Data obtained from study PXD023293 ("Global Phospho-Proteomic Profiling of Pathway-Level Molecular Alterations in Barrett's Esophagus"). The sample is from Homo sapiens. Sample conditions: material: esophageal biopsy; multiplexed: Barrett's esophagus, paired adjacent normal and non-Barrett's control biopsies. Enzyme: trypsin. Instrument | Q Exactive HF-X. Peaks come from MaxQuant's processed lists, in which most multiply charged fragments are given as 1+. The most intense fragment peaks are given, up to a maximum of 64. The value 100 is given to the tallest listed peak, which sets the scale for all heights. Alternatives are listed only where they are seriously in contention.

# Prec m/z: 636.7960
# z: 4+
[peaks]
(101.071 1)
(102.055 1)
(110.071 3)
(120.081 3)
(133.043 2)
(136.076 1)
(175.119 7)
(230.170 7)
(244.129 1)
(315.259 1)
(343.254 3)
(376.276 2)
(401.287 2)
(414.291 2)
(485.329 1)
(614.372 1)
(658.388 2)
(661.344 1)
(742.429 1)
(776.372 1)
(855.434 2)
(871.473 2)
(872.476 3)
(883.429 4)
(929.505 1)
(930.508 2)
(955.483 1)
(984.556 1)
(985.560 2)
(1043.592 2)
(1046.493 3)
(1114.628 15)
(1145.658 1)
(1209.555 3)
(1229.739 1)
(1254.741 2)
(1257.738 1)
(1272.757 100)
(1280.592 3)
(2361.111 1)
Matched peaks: 230.170 tag ion, 175.119 y_1, 883.429 b_6, 1209.555 b_8, 110.071 imm H, 1046.493 b_7, 1280.592 b_9, 133.043 imm C(cam), 855.434 a_6, 136.076 imm Y, 776.372 y_6, 661.344 y_5, 101.071 imm Q
Potential peptides:
1. (+229.16)-DLAGHC(+57.02)YYALC(+57.02)SQDC(+57.02)QVVR: 90%
Molecular formula: C104[13C]4H167N30[15N]O34S3
Calculated monoisotopic mass: 2543.1558 Da
Precursor mass error: -0.4 ppm
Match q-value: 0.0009
Protein match: Mucin-5AC (MUC5AC, P98088)
Residues: 4802-4820
Order not fixed by the main ion series: D1-C6, L10-Q13, C15-V18